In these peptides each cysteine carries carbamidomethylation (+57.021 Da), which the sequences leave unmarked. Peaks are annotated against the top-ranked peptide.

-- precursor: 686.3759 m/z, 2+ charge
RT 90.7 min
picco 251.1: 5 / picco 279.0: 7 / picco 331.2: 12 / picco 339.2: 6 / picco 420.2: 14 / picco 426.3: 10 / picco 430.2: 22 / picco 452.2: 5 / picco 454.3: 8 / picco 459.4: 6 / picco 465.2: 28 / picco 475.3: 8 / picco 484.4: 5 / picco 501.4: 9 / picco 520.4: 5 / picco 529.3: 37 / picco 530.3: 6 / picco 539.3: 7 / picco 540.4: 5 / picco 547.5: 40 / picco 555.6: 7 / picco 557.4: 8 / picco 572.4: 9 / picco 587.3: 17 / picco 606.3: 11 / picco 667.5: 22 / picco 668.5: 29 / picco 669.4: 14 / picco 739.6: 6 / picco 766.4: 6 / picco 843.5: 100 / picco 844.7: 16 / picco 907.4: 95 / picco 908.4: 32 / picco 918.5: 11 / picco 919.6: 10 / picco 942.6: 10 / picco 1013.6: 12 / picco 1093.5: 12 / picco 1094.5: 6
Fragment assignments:
520.4: y4
843.5: y7
942.6: y8
1013.6: y9
587.3: y10++
430.2: b4
529.3: b5
739.6: b7
331.2: a3
501.4: a5
530.3: b5 isotope
844.7: y7 isotope
Rank 1: VVCAVPLLDMVR (prob. 99%)
PTMs: only the fixed ones; Elemental formula: C60H106N16O16S2; Calculated monoisotopic mass: 1370.7414 Da; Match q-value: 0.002; Source protein: prolyl oligopeptidase (pep, Q1DAS8); Position in protein: 553-564; Specificity: one end was not made by the enzyme

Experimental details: Species sampled: Myxococcus xanthus DK 1622. Experimental condition: strain: DK1622; material: colony cells from interaction zone; medium: CTT agar (1.5%); pairing: wild type with wild type (non-boundary); genotype: wild type. Digestion enzyme: trypsin. Acquired on LTQ Orbitrap Velos with CID. Fragment masses are of low resolution, good to about 0.5 m/z.